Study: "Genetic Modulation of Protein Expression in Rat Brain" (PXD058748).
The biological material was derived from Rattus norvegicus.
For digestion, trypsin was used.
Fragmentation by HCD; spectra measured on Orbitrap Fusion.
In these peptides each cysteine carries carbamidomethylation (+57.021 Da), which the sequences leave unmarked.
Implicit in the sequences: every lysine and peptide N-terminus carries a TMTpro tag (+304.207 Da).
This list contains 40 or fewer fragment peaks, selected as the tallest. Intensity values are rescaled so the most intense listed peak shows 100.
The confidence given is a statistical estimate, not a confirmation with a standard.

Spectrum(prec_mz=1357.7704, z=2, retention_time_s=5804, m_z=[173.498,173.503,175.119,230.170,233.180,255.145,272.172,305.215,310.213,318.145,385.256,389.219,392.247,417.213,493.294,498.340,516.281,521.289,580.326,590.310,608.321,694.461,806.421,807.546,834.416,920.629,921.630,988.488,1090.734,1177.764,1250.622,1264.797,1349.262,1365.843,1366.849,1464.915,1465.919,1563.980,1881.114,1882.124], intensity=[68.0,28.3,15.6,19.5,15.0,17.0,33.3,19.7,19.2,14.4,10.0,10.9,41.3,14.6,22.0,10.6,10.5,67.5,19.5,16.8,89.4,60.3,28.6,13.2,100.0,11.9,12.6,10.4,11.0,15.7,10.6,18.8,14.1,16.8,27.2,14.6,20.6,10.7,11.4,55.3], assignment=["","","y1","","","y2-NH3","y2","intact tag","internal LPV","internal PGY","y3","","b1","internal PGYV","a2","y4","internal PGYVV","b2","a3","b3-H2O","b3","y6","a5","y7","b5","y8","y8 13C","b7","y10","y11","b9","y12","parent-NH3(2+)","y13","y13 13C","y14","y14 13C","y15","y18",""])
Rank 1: SESPEPGYVVTSSGLLLPVLLPR (high, 99%)
Modifications: only the fixed ones; Precursor error: +1.3 ppm; Taxon: Rattus norvegicus; Stretches of unproven order: P4-E5, P6-G7, G14-L15, P18-V19